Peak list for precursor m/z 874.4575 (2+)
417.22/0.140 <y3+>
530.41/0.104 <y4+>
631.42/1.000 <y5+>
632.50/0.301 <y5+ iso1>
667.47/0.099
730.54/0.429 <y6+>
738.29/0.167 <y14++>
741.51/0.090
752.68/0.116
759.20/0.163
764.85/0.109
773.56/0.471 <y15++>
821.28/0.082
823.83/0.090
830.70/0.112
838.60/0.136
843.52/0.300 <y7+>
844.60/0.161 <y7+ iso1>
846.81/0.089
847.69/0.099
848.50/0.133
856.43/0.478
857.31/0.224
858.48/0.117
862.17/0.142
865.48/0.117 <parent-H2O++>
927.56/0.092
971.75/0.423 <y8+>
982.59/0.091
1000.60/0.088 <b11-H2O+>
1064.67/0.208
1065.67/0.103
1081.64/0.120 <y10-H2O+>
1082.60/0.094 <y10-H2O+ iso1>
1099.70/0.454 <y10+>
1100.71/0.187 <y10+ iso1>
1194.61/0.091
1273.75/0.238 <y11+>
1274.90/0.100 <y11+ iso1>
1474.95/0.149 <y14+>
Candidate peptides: {"TTAGGSC[+71.0371]GAQLVTLELR": "75%"}
Neutral mass: 1746.900 Da

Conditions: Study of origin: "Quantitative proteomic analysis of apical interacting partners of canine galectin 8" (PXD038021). The sample analysed here came from Canis lupus familiaris. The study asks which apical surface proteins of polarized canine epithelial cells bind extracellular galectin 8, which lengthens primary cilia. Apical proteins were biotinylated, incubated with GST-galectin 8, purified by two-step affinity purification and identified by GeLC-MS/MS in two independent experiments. Experimental condition: treatment: GST-galectin 8 pull-down; extract: apical biotinylation and two-step affinity purification. Digestion of the proteins employed trypsin. Instrument: LTQ Orbitrap Elite, CID. Fragments were measured at unit resolution, so match them within 0.5 m/z.